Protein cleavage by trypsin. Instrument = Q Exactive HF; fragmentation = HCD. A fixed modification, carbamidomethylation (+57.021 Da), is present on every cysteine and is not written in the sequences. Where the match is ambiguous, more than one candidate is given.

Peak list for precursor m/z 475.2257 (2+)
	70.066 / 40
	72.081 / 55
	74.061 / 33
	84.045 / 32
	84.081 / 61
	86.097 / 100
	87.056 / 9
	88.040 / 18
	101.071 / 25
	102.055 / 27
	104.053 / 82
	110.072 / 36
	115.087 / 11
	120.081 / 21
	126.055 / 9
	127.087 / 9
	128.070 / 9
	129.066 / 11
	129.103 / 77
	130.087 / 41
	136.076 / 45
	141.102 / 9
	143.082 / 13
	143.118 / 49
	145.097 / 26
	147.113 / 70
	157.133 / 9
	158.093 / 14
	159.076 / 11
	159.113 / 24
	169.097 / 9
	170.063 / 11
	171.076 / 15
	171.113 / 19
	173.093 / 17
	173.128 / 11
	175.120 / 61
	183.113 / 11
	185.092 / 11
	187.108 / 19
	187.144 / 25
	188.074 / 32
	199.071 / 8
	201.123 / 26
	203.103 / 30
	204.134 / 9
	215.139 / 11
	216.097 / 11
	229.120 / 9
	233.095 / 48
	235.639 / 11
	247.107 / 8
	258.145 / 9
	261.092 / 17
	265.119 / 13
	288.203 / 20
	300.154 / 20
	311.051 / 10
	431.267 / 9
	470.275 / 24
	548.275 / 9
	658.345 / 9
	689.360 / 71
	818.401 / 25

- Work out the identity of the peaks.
  y1 (175.120); y2 (288.203); y6 (689.360); y7 (818.401); b2 (261.092); y1-NH3 (158.093); a2 (233.095); immonium E-H2O (84.045); immonium L/I (86.097); immonium Q (101.071); immonium E (102.055); immonium M (104.053)

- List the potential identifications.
  MEGSQELR (95%)

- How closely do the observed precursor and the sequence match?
  The theoretical m/z is 475.2240, which gives an error of +3.5 ppm.

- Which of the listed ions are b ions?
  b2.

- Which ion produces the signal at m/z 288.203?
  Ion y2 is the peak at m/z 288.203: the last 2 residues (LR), charge 1+.

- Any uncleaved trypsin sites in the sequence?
  It has none.